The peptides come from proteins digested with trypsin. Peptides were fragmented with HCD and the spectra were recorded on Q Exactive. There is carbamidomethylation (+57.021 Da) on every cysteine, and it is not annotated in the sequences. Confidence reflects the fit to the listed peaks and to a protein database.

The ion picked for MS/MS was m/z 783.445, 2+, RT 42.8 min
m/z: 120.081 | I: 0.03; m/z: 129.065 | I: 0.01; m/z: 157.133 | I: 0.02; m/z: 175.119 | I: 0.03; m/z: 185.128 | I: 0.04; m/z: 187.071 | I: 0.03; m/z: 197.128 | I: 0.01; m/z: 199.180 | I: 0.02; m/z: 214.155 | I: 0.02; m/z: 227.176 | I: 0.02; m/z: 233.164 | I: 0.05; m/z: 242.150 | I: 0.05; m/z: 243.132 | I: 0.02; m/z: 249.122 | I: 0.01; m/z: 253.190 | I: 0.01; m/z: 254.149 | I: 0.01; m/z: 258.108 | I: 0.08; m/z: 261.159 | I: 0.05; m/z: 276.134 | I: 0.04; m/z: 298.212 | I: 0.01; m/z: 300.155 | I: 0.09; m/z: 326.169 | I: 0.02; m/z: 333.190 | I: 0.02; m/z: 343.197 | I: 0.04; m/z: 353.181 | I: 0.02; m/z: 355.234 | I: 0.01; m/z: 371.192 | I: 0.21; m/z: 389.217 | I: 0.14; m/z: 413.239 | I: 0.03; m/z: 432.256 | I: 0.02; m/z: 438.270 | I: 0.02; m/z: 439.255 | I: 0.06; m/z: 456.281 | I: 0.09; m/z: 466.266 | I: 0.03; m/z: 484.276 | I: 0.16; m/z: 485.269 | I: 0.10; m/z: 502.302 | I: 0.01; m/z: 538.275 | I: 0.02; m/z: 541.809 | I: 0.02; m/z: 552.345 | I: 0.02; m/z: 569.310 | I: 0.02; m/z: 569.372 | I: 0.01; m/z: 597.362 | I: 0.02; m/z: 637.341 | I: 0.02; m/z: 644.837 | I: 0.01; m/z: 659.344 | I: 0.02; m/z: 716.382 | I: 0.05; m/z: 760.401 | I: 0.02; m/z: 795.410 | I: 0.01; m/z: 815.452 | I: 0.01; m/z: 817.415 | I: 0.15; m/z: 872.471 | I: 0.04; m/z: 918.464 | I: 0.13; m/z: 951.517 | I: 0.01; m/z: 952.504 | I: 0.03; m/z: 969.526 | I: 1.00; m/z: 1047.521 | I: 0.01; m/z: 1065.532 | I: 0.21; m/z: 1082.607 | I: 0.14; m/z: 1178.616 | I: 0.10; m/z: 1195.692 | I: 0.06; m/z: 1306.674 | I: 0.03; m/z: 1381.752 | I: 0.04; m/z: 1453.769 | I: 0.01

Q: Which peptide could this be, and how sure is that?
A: {"IAGELLPGVFHVSAR": "very high, 99%"}

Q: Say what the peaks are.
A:
* 120.081 = Imm-F
* 129.065 = int. AG
* 157.133 = a2
* 175.119 = y1
* 185.128 = b2
* 187.071 = int. GE
* 199.180 = int. LL-CO
* 214.155 = a3
* 227.176 = int. LL
* 242.150 = b3
* 243.132 = int. EL
* 254.149 = int. PGV
* 258.108 = int. AGE
* 300.155 = int. GEL
* 333.190 = y3
* 343.197 = a4
* 353.181 = b4-H2O
* 371.192 = b4
* 413.239 = int. GELL
* 432.256 = y4
* 456.281 = a5
* 466.266 = b5-H2O
* 484.276 = b5
* 485.269 = y9(2+)
* 538.275 = int. PGVFH
* 541.809 = y10(2+)
* 569.310 = y5
* 597.362 = b6
* 637.341 = int. PGVFHV
* 716.382 = y6
* 815.452 = y7
* 872.471 = y8
* 951.517 = y9-H2O
* 952.504 = y9-NH3
* 969.526 = y9
* 1082.607 = y10
* 1195.692 = y11
* 1381.752 = y13

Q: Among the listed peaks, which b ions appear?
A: b2, b3, b4, b5 and b6.

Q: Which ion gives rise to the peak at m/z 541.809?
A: m/z 541.809 is y10(2+): the last 10 residues (LPGVFHVSAR), charge 2+.

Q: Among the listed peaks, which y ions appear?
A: y1, y3, y4, y5, y6, y7, y8, y9, y10, y11 and y13.

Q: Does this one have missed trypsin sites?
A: No site was missed.